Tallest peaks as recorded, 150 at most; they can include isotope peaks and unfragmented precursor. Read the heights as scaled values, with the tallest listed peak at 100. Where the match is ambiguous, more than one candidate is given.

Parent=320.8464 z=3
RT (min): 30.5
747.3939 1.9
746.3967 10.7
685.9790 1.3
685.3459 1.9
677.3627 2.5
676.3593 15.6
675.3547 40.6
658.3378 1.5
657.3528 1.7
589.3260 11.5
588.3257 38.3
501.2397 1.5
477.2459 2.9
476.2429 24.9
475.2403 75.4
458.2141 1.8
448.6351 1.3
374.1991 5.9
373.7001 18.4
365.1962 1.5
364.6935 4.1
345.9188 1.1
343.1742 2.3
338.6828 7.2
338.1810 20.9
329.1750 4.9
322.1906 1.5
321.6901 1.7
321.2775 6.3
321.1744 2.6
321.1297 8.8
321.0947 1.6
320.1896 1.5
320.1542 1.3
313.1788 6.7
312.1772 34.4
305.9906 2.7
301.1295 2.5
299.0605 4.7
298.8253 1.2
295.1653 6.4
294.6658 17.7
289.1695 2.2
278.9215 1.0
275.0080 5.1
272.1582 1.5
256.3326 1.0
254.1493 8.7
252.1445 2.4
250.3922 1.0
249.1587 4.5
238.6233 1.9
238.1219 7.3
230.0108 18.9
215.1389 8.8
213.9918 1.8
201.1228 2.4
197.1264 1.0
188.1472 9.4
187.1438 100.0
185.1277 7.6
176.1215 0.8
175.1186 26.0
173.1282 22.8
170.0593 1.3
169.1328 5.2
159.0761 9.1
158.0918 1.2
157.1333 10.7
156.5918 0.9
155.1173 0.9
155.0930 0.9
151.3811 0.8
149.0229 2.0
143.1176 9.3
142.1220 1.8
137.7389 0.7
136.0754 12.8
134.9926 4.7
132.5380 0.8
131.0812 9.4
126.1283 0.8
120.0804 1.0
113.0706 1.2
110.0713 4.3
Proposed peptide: TLASLYHR (high)
Mods: none; Calculated mass: 959.5189 Da; Precursor error: -1.6 ppm; Explained intensity: 84%; Protein match: Solute carrier family 45 member 3 (SLC45A3, Q96JT2); Protein's organism: Homo sapiens; Residues the ladder does not order: T1-L2
Peaks accounted for:
* 110.07 = immonium H
* 131.08 = internal AS-28
* 136.08 = immonium Y
* 156.59 = y2^2
* 157.13 = internal LA-28
* 158.09 = y1-17
* 159.08 = internal AS
* 173.13 = internal SL-28
* 175.12 = y1
* 176.12 = y1 iso1
* 185.13 = internal LA
* 187.14 = a2
* 188.15 = a2 iso1
* 197.13 = b2-18
* 201.12 = internal SL
* 215.14 = b2
* 238.12 = y3^2
* 238.62 = y3^2 iso1
* 254.15 = internal LAS-18
* 272.16 = internal LAS
* 294.67 = y4^2
* 295.17 = y4^2 iso1
* 301.13 = internal YH
* 312.18 = y2
* 313.18 = y2 iso1
* 329.18 = y5-18^2
* 338.18 = y5^2
* 338.68 = y5^2 iso1
* 364.69 = y6-18^2
* 365.20 = y6-18^2 iso1
* 373.70 = y6^2
* 374.20 = y6^2 iso1
* 458.21 = y3-17
* 475.24 = y3
* 476.24 = y3 iso1
* 477.25 = y3 iso2
* 588.33 = y4
* 589.33 = y4 iso1
* 675.35 = y5
* 676.36 = y5 iso1
* 677.36 = y5 iso2
* 746.40 = y6
* 747.39 = y6 iso1

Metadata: Sampled organism(s): Homo sapiens. Peptides were fragmented with HCD.